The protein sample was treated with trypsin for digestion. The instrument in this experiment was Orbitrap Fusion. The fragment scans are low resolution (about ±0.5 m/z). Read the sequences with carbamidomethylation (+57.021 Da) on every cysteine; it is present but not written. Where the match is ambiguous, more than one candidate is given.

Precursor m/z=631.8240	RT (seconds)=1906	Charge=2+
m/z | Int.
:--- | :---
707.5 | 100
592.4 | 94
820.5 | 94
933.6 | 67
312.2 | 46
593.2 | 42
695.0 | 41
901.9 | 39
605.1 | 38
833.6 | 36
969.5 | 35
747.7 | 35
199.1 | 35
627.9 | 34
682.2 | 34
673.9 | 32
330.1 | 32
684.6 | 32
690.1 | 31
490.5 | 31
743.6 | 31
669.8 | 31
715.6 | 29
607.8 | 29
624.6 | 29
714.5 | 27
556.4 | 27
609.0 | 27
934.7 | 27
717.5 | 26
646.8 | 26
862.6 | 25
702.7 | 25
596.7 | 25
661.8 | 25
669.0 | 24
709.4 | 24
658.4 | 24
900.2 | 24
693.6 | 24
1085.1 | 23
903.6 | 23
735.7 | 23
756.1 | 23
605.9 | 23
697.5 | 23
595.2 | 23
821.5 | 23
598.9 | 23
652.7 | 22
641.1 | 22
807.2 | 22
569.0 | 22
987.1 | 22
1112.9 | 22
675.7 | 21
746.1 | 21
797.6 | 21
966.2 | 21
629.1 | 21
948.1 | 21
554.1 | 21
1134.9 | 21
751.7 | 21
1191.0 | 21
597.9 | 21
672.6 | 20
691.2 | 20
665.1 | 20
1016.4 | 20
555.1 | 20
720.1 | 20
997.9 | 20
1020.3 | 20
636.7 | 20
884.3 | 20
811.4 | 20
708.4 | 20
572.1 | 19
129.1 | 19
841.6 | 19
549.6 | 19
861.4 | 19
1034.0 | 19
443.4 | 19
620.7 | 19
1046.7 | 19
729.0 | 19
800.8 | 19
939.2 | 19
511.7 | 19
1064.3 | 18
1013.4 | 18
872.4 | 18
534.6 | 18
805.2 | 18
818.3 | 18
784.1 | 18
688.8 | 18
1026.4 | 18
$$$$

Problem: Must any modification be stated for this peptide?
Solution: Negative.

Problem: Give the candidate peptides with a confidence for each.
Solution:
  DTILIDGTCVR	99%

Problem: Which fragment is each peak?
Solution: 199.1 b2-H2O, 312.2 b3-H2O, 330.1 b3, 443.4 b4, 556.4 b5, 592.4 y5, 707.5 y6, 708.4 y6 M+1, 811.4 b8-H2O, 820.5 y7, 821.5 y7 M+1, 933.6 y8, 934.7 y8 M+1, 1046.7 y9

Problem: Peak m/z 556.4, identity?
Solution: Ion: b5. m/z: 556.4. Corresponds to the first 5 residues (DTILI), charge 1+.

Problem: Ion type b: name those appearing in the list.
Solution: b3, b4 and b5.

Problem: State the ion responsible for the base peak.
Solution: Ion y6 is the peak at m/z 707.5: the last 6 residues (DGTCVR), charge 1+.